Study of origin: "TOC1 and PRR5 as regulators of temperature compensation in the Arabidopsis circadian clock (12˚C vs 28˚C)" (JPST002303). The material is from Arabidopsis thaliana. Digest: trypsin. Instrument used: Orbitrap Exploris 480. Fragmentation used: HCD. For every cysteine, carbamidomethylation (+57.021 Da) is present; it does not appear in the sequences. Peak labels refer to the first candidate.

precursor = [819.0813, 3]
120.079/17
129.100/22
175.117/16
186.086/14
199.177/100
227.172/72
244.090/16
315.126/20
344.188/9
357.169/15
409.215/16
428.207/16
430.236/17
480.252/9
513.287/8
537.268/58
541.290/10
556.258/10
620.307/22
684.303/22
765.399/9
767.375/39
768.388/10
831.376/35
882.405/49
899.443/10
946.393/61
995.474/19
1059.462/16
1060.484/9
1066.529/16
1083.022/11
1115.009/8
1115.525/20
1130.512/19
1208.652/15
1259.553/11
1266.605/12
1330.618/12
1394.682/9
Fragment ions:
y(1): 175.117
y(3): 409.215
y(4): 480.252
y(5): 537.268
y(6): 684.303
y(7): 831.376
y(8): 946.393
y(9): 1059.462
y(10): 1130.512
y(11): 1259.553
y(20)²⁺: 1115.009
b(2): 227.172
b(5): 541.290
y(6)-CH4SO: 620.307
y(7)-CH4SO: 767.375
y(9)-CH4SO: 995.474
y(20)-CH4SO²⁺: 1083.022
b(7)-NH3: 765.399
a(2): 199.177
int. AN: 186.086
int. NE: 244.090
int. ANE: 315.126
int. QSK: 344.188
int. NEL: 357.169
int. LANE: 428.207
immonium F: 120.079
Proposed sequence: LLANELQSKQAEAIDFM[Oxidation]GASFR (confident)
Mods: oxidation on M17
Elemental formula: C107H171N29O35S
Monoisotopic mass: 2454.2213 Da
Error: +0.3 ppm
Share of listed intensity explained: 75%
Observed mass: 2454.222 Da
Order taken from the database: A3-E5, L6-A11, S20-F21